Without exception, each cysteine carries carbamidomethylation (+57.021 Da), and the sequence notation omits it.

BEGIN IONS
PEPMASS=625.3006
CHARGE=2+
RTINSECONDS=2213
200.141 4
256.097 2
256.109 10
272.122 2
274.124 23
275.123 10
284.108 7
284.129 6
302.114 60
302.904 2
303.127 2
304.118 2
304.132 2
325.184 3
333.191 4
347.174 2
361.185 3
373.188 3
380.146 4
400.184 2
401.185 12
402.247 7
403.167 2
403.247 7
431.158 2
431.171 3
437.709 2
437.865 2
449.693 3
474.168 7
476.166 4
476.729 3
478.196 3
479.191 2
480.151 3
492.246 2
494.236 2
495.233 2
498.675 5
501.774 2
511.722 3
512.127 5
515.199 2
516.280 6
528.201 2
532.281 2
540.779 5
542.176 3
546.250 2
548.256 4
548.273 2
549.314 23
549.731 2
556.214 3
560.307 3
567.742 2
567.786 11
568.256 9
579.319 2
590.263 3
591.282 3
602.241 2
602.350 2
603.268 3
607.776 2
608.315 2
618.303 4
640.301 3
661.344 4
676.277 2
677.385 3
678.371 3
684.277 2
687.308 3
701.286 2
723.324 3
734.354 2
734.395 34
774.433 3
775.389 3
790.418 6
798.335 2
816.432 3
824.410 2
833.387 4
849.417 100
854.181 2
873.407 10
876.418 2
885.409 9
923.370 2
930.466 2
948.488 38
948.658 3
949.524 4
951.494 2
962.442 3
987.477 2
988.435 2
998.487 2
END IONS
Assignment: DWVDGQFLNR
How sure: almost certain, 99%
Monoisotopic mass: 1248.5887 Da; Explained intensity: 55%; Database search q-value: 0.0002; Source protein: TonB-dependent receptor (CCNA_01859, A0A0H3C8C8); Protein positions: 411-420; Measured neutral mass: 1248.587 Da; Termini: one end was not made by the enzyme; Residues whose order the peaks leave open: L8-R10
Identified fragments:
272.122,int VDG
274.124,a(2)
284.108,b(2)-H2O
302.114,b(2)
373.188,a(3)
400.184,int VDGQ
401.185,b(3)
402.247,y(3)
532.281,y(4)-NH3
549.314,y(4)
567.786,y(9)^2+
677.385,y(5)
701.286,b(6)
734.395,y(6)
849.417,y(7)
930.466,y(8)-H2O
948.488,y(8)

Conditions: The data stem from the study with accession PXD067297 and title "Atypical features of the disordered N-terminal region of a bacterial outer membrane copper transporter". The material is from Caulobacter vibrioides NA1000. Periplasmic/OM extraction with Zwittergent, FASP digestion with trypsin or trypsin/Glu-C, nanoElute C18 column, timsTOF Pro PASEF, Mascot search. Experimental condition: strain: NA1000; medium: PYE. Cleavage enzyme: trypsin. Data were collected on timsTOF Pro.